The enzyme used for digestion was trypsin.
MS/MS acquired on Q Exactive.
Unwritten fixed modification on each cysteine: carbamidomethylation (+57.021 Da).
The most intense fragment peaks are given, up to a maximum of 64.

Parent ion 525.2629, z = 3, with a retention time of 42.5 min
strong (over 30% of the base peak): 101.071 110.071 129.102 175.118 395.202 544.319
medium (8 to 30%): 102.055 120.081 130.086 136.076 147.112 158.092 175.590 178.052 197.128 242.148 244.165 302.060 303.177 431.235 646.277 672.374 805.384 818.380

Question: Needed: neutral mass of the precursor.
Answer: (m/z − 1.00728) × 3 = 1572.767 Da.

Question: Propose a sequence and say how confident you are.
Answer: LQM(ox)EQQQQLQQR (prob. 0.99)

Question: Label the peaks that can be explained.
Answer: 101.071 = imm(Q); 102.055 = imm(E); 158.092 = y1-NH3; 175.118 = y1; 242.148 = b2; 303.177 = y2; 431.235 = y3; 544.319 = y4; 646.277 = b5; 672.374 = y5

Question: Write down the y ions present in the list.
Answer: y1, y2, y3, y4 and y5.